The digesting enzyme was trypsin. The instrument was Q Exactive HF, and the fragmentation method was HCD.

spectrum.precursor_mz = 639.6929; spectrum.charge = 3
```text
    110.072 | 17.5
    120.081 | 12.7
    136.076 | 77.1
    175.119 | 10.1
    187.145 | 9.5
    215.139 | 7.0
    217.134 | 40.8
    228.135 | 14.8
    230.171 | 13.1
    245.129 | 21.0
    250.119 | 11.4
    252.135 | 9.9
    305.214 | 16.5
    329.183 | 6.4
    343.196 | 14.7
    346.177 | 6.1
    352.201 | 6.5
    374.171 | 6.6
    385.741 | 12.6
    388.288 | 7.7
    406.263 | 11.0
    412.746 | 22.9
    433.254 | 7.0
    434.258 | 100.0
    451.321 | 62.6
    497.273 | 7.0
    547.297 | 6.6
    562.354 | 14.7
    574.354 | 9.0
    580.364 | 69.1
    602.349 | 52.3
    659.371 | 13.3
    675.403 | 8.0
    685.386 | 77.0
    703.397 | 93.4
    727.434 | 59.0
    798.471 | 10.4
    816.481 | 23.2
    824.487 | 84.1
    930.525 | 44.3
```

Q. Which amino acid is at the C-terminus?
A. Lysine, K.

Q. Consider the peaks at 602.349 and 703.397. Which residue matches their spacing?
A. The gap comes to 101.048. The residue that fits is threonine (T), residue mass 101.048.

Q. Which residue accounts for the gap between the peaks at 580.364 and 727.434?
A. Gap: 147.070 | Match: phenylalanine (F) | Residue mass: 147.068

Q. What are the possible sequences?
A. (+304.21)-EPATINYPFEK(+304.21) - 99%

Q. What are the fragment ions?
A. 451.321: y1, 580.364: y2, 727.434: y3, 824.487: y4, 412.746: y4(2+), 434.258: b1, 602.349: b3, 703.397: b4, 816.481: b5, 930.525: b6, 562.354: y2-18, 685.386: b4-18, 798.471: b5-18, 406.263: a1, 574.354: a3, 675.403: a4, 187.145: internal-TI-28, 215.139: internal-TI, 217.134: internal-PF-28, 228.135: internal-IN, 245.129: internal-PF, 329.183: internal-TIN, 374.171: internal-PFE, 497.273: internal-PATIN, 120.081: immonium F, 136.076: immonium Y, 305.214: tag ion